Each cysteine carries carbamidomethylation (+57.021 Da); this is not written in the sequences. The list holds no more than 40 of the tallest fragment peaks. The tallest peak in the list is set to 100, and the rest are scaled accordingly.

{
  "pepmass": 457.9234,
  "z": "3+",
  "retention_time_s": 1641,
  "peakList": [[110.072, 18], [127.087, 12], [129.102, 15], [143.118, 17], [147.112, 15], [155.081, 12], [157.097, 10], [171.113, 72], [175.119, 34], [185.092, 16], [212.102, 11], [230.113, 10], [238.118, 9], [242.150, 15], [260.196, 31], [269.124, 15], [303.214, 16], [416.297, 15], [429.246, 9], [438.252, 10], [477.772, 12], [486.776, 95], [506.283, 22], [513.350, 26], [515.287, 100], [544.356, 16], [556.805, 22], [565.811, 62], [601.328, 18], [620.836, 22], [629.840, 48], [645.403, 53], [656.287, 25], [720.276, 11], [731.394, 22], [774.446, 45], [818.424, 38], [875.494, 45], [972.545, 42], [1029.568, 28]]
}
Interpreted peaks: y1 at 175.12, y2 at 303.21, y3 at 416.30, y4 at 544.36, y5 at 645.40, y6 at 774.45, y7 at 875.49, y7++ at 438.25, y8 at 972.55, y8++ at 486.78, y9 at 1029.57, y9++ at 515.29, y10++ at 565.81, y11++ at 601.33, y12++ at 629.84, b2 at 171.11, b3 at 242.15, y7-H2O++ at 429.25, y8-H2O++ at 477.77, y9-H2O++ at 506.28, y10-H2O++ at 556.81, y12-H2O++ at 620.84, a2 at 143.12, internal GP-CO at 127.09, internal GP at 155.08, internal TQ-H2O at 212.10, internal TQ at 230.11
Assignment: LGATGPTETQIKR [almost certain]
Modified residues: none | Calculated mass: 1370.7518 Da | Precursor error: -2.5 ppm | Share of listed intensity explained: 78% | Cleavages seen: 12 of 12 | Protein: Protein Z-dependent protease inhibitor (SERPINA10, Q9UK55) | Protein positions: 114-126 | Measured neutral mass: 1370.748 Da | Order not fixed by the main ion series: none

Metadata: The sample was taken from Homo sapiens. Ions fragmented via HCD.